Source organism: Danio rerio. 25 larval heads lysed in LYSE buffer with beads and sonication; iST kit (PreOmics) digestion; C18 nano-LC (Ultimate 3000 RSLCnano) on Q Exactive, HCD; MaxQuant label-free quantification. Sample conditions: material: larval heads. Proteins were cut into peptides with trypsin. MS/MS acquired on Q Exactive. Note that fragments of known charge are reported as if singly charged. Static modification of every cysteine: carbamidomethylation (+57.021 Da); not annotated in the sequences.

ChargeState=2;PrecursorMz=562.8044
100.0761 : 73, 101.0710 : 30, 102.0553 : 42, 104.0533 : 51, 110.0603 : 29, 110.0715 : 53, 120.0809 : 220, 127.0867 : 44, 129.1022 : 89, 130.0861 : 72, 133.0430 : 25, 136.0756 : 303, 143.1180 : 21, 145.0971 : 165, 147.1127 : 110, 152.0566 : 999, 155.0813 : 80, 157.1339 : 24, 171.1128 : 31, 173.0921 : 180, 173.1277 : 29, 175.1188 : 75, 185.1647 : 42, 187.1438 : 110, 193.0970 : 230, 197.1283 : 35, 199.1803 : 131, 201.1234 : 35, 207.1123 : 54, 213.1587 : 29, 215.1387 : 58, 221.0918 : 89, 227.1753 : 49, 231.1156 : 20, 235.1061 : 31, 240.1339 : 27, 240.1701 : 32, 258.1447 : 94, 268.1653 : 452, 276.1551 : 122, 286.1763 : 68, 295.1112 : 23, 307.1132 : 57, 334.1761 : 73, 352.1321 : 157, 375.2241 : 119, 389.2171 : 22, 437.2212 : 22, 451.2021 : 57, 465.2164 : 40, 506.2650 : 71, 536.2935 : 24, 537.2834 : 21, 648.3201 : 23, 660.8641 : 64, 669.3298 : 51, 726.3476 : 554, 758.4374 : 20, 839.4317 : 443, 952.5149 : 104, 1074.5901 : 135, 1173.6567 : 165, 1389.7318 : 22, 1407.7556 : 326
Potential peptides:
  ATILGYMVEK: confident
Modifications: none; Formula: C51H85N11O15S; Theoretical neutral mass: 1123.5947 Da; Precursor mass error: -0.4 ppm; Cleavages seen: 8 of 9; Protein match: Titin isoform X1 (ttn.2, A0AC58GHF7); Neutral mass: 1123.594 Da; Order taken from the database: A1-T2
Peak assignments: 102.0553 = imm E | 104.0533 = imm M | 129.1022 = y1-H2O | 130.0861 = y1-NH3 | 136.0756 = imm Y | 143.1180 = internal LG-CO | 145.0971 = a2 | 147.1127 = y1 | 155.0813 = b2-H2O | 171.1128 = internal LG | 173.0921 = b2 | 187.1438 = internal TI-CO | 193.0970 = internal GY-CO | 197.1283 = internal TI-H2O | 199.1803 = internal IL-CO | 215.1387 = internal TI | 221.0918 = internal GY | 227.1753 = internal IL | 231.1156 = internal MV | 258.1447 = y2-H2O | 268.1653 = b3-H2O | 276.1551 = y2 | 286.1763 = b3 | 295.1112 = internal YM | 334.1761 = internal LGY | 352.1321 = internal GYM | 375.2241 = y3 | 451.2021 = internal GYMV | 465.2164 = internal LGYM | 506.2650 = y4 | 669.3298 = y5 | 726.3476 = y6 | 839.4317 = y7 | 952.5149 = y8